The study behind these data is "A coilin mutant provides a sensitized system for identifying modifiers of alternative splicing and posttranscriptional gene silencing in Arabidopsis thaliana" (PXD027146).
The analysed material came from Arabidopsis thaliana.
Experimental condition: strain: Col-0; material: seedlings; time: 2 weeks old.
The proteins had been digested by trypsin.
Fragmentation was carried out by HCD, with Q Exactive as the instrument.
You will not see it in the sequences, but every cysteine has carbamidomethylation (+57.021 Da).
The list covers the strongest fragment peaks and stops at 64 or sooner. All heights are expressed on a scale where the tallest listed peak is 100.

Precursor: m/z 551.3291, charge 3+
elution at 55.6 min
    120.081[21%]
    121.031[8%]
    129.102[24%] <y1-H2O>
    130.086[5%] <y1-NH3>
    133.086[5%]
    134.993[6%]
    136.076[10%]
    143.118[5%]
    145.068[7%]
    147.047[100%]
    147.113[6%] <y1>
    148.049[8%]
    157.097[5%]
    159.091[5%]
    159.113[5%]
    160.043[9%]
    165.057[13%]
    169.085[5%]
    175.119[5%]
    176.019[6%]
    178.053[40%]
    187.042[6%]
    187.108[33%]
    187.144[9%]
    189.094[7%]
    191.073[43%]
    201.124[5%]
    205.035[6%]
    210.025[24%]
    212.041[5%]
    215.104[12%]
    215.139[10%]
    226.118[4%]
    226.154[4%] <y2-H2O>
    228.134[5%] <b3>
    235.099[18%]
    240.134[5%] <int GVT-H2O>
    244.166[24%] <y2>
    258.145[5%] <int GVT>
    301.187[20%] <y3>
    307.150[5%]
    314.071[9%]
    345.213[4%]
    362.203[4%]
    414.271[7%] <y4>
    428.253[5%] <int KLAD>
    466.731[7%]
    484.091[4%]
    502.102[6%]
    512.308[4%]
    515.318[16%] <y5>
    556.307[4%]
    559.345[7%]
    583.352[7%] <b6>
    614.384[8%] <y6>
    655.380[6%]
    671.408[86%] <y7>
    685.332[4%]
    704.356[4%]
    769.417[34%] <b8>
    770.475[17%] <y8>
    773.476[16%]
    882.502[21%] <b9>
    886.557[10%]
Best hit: AGVNKLADLVGVTLGPK
Probability correct: 0.99
Chemical formula: C74H130N20O22 | Error: -0.8 ppm | Explained intensity: 36% | Cleavages seen: 11 of 16 | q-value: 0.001 | Termini: one end was not made by the enzyme | Residues whose order the peaks leave open: A1-V3, N4-L6, A7-D8